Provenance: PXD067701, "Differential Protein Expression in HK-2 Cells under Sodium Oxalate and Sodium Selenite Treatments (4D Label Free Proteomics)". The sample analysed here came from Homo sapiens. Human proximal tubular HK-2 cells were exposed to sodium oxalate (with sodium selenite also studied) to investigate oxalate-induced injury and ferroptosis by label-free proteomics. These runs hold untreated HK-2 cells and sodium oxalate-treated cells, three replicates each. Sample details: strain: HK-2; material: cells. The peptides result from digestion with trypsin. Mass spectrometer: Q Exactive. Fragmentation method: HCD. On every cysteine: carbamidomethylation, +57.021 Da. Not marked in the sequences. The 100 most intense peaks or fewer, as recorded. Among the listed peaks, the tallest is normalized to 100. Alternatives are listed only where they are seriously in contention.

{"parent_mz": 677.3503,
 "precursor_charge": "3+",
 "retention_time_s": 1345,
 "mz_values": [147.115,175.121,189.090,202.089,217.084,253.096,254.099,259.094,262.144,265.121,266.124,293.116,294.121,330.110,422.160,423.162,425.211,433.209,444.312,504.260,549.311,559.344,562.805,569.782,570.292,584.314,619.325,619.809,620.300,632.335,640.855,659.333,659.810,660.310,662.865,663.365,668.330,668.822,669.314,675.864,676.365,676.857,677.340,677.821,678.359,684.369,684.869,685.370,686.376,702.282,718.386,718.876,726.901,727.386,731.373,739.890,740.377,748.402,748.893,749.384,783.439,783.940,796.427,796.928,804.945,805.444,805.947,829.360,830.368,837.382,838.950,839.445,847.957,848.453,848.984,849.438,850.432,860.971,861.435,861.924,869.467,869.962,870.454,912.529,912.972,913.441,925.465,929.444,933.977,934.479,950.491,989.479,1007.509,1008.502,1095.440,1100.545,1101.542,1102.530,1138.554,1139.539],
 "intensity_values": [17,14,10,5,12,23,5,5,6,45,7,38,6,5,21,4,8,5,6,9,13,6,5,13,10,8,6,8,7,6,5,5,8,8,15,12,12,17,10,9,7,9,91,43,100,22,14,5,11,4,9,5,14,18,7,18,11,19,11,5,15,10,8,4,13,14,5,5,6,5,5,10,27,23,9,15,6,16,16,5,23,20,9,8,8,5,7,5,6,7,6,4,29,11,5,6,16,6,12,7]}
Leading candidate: YEELQSLAGK(+43.01)HGDDLRR (confidence 0.85)
Chemical formula: C85H136N28O30
Precursor mass error: +15.4 ppm
Matched intensity: 28%
What each peak is:
265.121: a_2
293.116: b_2
869.467: y_15 2+
684.369: y_12 2+
422.160: b_3
869.962: y_15 2+ iso1
748.402: y_13 2+
739.890: y_13-NH3 2+
175.121: y_1
684.869: y_12 2+ iso1
805.444: y_14 2+ iso1
804.945: y_14 2+
584.314: y_10 2+
796.427: y_14-NH3 2+
934.479: y_16 2+ iso1
925.465: y_16-NH3 2+
266.124: a_2 iso1
731.373: y_6
933.977: y_16 2+
559.344: y_4
294.121: b_2 iso1
444.312: y_3
632.335: y_11-NH3 2+
685.370: y_12 2+ iso2
805.947: y_14 2+ iso2
640.855: y_11 2+
796.928: y_14-NH3 2+ iso1
423.162: b_3 iso1